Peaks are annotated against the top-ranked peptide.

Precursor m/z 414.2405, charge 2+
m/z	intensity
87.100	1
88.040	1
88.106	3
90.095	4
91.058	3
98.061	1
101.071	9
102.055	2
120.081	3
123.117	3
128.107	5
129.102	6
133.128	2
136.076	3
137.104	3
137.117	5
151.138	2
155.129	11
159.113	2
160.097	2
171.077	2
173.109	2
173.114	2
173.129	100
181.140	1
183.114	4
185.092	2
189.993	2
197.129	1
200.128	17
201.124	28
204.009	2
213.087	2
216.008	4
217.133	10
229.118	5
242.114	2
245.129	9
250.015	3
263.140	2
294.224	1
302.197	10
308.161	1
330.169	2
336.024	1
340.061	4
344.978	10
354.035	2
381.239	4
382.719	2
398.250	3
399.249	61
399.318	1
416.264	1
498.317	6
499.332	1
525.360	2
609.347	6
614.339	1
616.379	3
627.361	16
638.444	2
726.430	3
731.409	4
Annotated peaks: [(155.13, "y(1) +K(+8.01)"), (302.20, "y(2) +F"), (399.25, "y(3) +P"), (498.32, "y(4) +V"), (627.36, "y(5) +E"), (726.43, "y(6) +V"), (201.12, "b(2) +TV"), (330.17, "b(3) +E"), (137.12, "y(1)-H2O"), (381.24, "y(3)-H2O"), (609.35, "y(5)-H2O"), (183.11, "b(2)-H2O"), (173.13, "a(2)"), (197.13, "internal-VP"), (217.13, "internal-PF-CO"), (229.12, "internal-VE"), (245.13, "internal-PF"), (102.06, "immonium E"), (120.08, "immonium F")]
Candidate peptides:
1. TVEVPFK(+8.01), almost certain
Precursor mass error: -1.9 ppm | Cleavages seen: 6 of 6 | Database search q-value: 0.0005 | Species: Homo sapiens | Precursor neutral mass: 826.466 Da | Order not shown by the fragments: none

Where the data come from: organism=Homo sapiens. Recorded for this sample: strain: HAP1; material: cells; dose: 5 µM; time: 4 hours; extract: diGly (ubiquitin remnant) peptide enrichment. Proteins were proteolysed with trypsin. MS2 spectra: HCD, acquired on Q Exactive Plus.